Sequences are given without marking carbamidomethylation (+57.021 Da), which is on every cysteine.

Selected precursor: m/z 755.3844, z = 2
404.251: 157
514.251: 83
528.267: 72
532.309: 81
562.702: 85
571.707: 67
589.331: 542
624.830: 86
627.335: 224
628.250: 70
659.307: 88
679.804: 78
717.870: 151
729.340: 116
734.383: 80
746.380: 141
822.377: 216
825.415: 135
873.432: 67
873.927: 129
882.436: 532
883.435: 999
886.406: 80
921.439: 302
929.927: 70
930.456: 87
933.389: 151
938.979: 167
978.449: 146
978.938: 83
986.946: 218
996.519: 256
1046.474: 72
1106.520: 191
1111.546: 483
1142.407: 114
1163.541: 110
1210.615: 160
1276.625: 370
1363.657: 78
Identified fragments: {"404.251": "y4", "532.309": "y5", "589.331": "y6", "883.435": "y8", "996.519": "y9", "1111.546": "y10", "1210.615": "y11", "514.251": "b5", "627.335": "b6", "921.439": "b8", "1106.520": "b10", "1163.541": "b11", "1276.625": "b12", "1363.657": "b13", "734.383": "y7-H2O", "746.380": "precursor-H2O(2+)"}
Possible sequences: {"VAEVDIMYGQGISK": 0.99}
PTMs: none
Elemental formula: C66H108N16O22S
Precursor mass error: -0.2 ppm
Bond coverage: 10 of 13
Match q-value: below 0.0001

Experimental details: The sample was obtained from Staphylococcus aureus. Activity-based protein profiling was used to find active retaining glycosidases in methicillin-resistant Staphylococcus aureus as possible drug targets. Live USA300 JE2 cells were labelled with a cocktail of three biotinylated glycosidase probes or with DMSO vehicle, in three biological replicates, and the probe-bound proteins were enriched on streptavidin and identified by LC-MS/MS. Candidate enzymes were then tested by CRISPRi silencing for growth, biofilm formation and virulence. Conditions of this sample: strain: USA300 JE2; material: cells; medium: tryptic soy agar with 100 mM MgCl2; time: 24 h growth; extract: streptavidin enrichment of probe-labelled proteins. The protein sample was treated with trypsin for digestion. Instrument: LTQ Orbitrap, CID.